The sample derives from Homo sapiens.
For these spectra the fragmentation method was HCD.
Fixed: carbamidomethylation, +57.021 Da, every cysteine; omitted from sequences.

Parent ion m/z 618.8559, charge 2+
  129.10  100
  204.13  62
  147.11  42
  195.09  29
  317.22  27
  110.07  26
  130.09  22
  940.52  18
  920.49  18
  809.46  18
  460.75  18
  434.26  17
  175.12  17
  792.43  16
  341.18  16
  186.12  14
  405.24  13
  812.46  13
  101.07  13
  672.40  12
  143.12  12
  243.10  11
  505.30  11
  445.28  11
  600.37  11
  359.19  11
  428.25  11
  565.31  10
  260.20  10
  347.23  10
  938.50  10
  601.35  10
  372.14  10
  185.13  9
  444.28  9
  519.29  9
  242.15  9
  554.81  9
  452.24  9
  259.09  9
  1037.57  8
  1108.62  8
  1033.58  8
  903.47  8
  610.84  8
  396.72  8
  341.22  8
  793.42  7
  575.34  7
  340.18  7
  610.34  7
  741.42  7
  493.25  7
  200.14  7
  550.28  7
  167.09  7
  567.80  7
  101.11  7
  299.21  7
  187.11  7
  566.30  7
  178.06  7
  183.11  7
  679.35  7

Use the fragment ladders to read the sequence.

The 2+ precursor at m/z 618.8559 corresponds to a neutral mass of 1235.697 Da.

From a start of water plus a proton (19.018), the y ions read from the C-terminal end:
y1 147.11: +128.09 = K
y2 204.13: +57.02 = G
y3 317.22: +113.09 = L/I
y4 445.28: +128.06 = Q
y6 672.40: +227.12 = possibly A + R, or L/I + N, or Q + V
y7 809.46: +137.06 = H
y8 938.50: +129.04 = E
y9 1037.57: +99.07 = V
y10 1108.62: +71.05 = A
Step from the final y ion to the whole peptide (MH+): 128.08 = K

b ions in order from the N-terminus, measured from a proton (1.007):
b2 200.14: +199.13 = possibly A + K
b3 299.21: +99.07 = V
b4 428.25: +129.04 = E
b5 565.31: +137.06 = H
b6 679.35: +114.04 = N
b7 792.43: +113.08 = L/I
b8 920.49: +128.06 = Q
b9 1033.58: +113.09 = L/I
Step from the last b ion to MH+ less water: 185.11 = possibly G + K

Spectrum assigned to KAVEHNIQIGK (calc. 1235.699 Da). These steps cannot tell L from I.

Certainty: firm, 99%
Identified fragments: imm(Q) 101.07 | a1 101.11 | imm(H) 110.07 | y1-H2O 129.10 | y1-NH3 130.09 | y1 147.11 | b2-NH3 183.11 | y2-H2O 186.12 | y2-NH3 187.11 | b2 200.14 | y2 204.13 | int. IQ 242.15 | b3 299.21 | y3 317.22 | b6++ 340.18 | b7++ 396.72 | y7++ 405.24 | b4 428.25 | y4 445.28 | b8-NH3++ 452.24 | b8++ 460.75 | int. HNIQ 493.25 | y9++ 519.29 | y10++ 554.81 | b5 565.31 | precursor-NH3++ 610.34 | precursor-NH3++ M+1 610.84 | y6 672.40 | b6 679.35 | b7 792.43 | y7 809.46 | b8-NH3 903.47 | b8 920.49 | y8 938.50 | b9 1033.58 | y9 1037.57 | y10 1108.62